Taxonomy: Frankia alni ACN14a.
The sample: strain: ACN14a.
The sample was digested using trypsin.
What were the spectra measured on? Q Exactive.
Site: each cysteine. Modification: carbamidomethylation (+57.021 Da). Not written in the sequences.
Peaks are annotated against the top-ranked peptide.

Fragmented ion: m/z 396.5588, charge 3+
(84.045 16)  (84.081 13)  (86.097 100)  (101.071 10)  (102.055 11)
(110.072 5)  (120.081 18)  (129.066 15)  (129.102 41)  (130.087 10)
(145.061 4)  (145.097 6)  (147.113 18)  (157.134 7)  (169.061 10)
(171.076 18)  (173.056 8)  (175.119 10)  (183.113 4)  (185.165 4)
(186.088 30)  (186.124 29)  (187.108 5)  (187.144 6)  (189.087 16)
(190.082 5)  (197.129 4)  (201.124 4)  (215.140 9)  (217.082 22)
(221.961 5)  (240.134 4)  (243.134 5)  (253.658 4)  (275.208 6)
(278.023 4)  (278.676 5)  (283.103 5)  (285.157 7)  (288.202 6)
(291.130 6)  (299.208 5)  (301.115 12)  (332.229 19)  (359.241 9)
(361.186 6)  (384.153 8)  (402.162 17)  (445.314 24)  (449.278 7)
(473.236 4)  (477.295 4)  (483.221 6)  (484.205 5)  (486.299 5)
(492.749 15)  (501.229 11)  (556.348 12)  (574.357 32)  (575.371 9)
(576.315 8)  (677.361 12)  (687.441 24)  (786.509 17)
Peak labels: 86.097: imm(L/I), 129.102: y1-H2O, 574.357: y5, 186.088: int. GQ, 186.124: int. GK, 687.441: y6, 445.314: y4, 217.082: b2, 332.229: y3, 147.113: y1, 402.162: b4, 786.509: y7, 84.045: imm(E-H2O), 189.087: a2, 84.081: imm(K-NH3), 301.115: int. DGQ, 556.348: y5-H2O, 501.229: b5, 102.055: imm(E), 101.071: imm(Q), 130.087: y1-NH3, 215.140: int. IE-CO, 173.056: int. DG, 384.153: b4-H2O, 449.278: y8-NH3++, 285.157: int. GQV, 275.208: y2, 483.221: b5-H2O, 243.134: int. IE, 299.208: int. LGK, 278.676: y5-H2O++, 484.205: b5-NH3, 486.299: y9++, 145.061: int. DG-CO, 477.295: y9-H2O++, 473.236: a5
Candidates, best first:
#1 TDGQVIELGKK: confident, 99%
Molecular formula: C51H90N14O18; Monoisotopic mass: 1186.6558 Da; Error: -1.0 ppm; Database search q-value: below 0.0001; Protein: Secreted protein (FRAAL1879, Q0RPK2); Organism: Frankia alni; Order taken from the database: T1-D2, G3-Q4